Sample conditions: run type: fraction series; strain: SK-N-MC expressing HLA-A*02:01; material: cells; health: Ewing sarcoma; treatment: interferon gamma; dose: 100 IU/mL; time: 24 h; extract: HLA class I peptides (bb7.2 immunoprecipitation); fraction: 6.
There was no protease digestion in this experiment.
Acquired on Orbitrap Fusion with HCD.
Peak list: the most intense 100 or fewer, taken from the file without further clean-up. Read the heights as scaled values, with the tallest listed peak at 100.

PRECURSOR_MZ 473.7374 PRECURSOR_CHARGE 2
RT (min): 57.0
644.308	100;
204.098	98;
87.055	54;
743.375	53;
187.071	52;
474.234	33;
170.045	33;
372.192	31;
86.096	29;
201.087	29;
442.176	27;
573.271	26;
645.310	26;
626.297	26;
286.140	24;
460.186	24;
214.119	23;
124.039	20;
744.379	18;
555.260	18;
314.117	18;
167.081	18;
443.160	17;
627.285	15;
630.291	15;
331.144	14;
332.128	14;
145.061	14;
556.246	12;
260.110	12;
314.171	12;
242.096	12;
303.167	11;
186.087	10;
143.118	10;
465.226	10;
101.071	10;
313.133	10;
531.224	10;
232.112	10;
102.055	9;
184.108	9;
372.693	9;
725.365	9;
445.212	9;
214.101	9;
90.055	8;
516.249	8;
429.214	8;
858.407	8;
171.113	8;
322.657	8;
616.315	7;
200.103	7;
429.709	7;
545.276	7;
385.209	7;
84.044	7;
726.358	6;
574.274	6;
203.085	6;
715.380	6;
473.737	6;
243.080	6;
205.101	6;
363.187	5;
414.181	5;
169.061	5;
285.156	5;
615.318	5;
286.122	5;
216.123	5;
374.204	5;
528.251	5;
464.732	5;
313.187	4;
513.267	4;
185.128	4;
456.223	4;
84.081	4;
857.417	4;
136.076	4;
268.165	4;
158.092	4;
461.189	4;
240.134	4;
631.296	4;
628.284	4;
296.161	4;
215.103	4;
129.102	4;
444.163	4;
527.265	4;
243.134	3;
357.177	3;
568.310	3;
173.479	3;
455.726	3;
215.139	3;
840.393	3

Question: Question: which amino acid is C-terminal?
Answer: Residue: alanine (A).

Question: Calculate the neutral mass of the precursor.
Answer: Neutral mass = 2 × (m/z − 1.00728) = 945.460 Da.

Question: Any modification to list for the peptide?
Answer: Negative.

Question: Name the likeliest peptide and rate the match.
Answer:
#1 QMAEIAVNA [almost certain]

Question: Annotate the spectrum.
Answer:
mz,ion
90.055,y1
204.098,y2
303.167,y3
374.204,y4
331.144,b3
460.186,b4
573.271,b5
644.308,b6
743.375,b7
857.417,b8
186.087,y2-H2O
187.071,y2-NH3
285.156,y3-H2O
286.140,y3-NH3
357.177,y4-NH3
242.096,b2-H2O
243.080,b2-NH3
313.133,b3-H2O
314.117,b3-NH3
442.176,b4-H2O
443.160,b4-NH3
555.260,b5-H2O
556.246,b5-NH3
626.297,b6-H2O
627.285,b6-NH3
725.365,b7-H2O
840.393,b8-NH3
101.071,a1
232.112,a2
545.276,a5
616.315,a6
715.380,a7
464.732,parent-H2O^2
465.226,parent-NH3^2
473.737,parent^2
143.118,AV-CO internal
171.113,AV internal
185.128,IA internal
201.087,AE internal
203.085,MA internal
214.119,VN internal
215.139,EI-CO internal
243.134,EI internal
296.161,AEI-H2O internal
314.171,AEI internal
332.128,MAE internal
385.209,AEIA internal
445.212,MAEI internal
84.044,immonium E-H2O
86.096,immonium L/I
87.055,immonium N
102.055,immonium E
205.101,y2 M+1
444.163,b4-NH3 M+1
461.189,b4 M+1
574.274,b5 M+1
628.284,b6-NH3 M+1
645.310,b6 M+1
744.379,b7 M+1

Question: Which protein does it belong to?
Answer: T-complex protein 1 subunit epsilon (CCT5, P48643), residues 184 to 192.

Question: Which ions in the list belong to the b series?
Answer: b3, b4, b5, b6, b7 and b8.

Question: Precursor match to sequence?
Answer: With a calculated m/z of 473.7368, the error comes to +1.4 ppm.

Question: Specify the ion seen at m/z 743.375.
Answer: mz=743.375; ion=b7; description=the first 7 residues (QMAEIAV), charge 1+